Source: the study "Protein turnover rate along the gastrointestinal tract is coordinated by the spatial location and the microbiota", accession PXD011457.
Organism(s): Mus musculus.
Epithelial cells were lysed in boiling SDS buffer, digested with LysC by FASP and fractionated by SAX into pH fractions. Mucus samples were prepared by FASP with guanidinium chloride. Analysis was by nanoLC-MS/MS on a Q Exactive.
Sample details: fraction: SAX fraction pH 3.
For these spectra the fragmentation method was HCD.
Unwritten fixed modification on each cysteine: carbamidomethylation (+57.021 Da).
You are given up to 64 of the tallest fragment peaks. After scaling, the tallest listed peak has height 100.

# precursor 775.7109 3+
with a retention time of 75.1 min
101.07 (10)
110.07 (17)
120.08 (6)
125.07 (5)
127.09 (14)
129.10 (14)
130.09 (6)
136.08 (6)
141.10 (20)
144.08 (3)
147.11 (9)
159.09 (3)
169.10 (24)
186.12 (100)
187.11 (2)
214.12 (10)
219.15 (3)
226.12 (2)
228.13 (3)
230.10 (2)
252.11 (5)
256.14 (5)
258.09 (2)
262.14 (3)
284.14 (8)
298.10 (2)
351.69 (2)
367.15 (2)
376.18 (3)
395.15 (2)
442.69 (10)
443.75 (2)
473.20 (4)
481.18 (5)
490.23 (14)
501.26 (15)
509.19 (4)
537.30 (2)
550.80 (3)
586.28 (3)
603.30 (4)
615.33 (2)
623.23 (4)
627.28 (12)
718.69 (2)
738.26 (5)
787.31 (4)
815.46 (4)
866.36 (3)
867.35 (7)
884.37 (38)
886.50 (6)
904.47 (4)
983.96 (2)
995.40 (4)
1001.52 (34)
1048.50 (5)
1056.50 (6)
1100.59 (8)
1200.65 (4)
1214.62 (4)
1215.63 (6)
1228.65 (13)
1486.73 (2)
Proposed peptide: NVPWYRVLADVQPCHNNDK
Est. probability: 0.99
Calculated monoisotopic mass: 2324.1120 Da
Precursor error: -0.5 ppm
Matched intensity: 65%
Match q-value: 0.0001
Protein's organism: Mus musculus
Measured neutral mass: 2324.111 Da
Ions assigned: 101.07 immonium Q, 110.07 immonium H, 129.10 y1-H2O, 130.09 y1-NH3, 136.08 immonium Y, 147.11 y1, 159.09 immonium W, 186.12 a2, 214.12 b2, 226.12 internal QP, 228.13 internal VQ, 230.10 internal PC-CO, 252.11 internal HN, 256.14 internal PW-CO, 258.09 internal PC, 262.14 y2, 284.14 internal PW, 298.10 internal CH, 376.18 y3, 395.15 internal PCH, 442.69 y7++, 473.20 y4-NH3, 481.18 internal HNND, 490.23 y4, 509.19 internal PCHN, 603.30 internal PWYR, 623.23 internal PCHNN, 627.28 y5, 738.26 internal PCHNND, 787.31 y6, 815.46 internal PWYRVL, 866.36 y7-H2O, 867.35 y7-NH3, 884.37 y7, 995.40 y8-NH3, 1056.50 y17++, 1214.62 b10, 1215.63 b10 isotope